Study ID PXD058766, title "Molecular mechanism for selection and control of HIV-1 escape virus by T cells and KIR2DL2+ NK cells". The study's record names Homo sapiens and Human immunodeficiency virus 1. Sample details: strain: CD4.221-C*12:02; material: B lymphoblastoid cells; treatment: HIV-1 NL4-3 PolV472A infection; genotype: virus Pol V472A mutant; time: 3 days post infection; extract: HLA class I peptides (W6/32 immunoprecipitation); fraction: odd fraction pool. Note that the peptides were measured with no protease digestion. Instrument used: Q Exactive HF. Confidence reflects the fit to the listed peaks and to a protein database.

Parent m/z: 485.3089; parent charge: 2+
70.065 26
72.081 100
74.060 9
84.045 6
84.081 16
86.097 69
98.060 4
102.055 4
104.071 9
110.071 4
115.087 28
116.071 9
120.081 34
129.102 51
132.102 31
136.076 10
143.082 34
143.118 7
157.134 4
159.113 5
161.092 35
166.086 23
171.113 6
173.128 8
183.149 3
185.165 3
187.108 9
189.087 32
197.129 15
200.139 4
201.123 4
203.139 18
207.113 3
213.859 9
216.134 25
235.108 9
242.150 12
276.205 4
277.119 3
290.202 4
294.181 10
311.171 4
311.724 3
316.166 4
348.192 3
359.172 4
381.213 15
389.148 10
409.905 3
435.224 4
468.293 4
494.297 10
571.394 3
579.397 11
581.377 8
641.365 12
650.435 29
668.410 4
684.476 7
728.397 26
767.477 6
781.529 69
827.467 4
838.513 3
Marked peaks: 70.065 immonium P | 72.081 immonium V | 74.060 a1 | 86.097 immonium L/I | 132.102 y1 | 143.118 int VA-28 | 161.092 a2 | 171.113 int VA | 189.087 b2 | 203.139 y2 | 381.213 b4-18 | 571.394 y5 | 579.397 int PLRIV | 650.435 int PLRIVA | 668.410 b6 | 684.476 y6 | 767.477 b7 | 781.529 y7 | 838.513 b8
ID: TSPLRIVAL - almost certain
Mods: none; Chemical formula: C44H80N12O12; Theoretical neutral mass: 968.6019 Da; Explained intensity: 51%; Cleavages seen: 6 of 8; Protein's organism: Homo sapiens; Order not fixed by the main ion series: T1-S2, R5-I6
Looks chimeric with: AAVSFISKF (2+, m/z 485.27): 143.082 b2 | 166.086 y1 | 242.150 b3 | 294.181 y2 | 494.297 y4 | 641.365 y5 | 728.397 y6 | 827.467 y7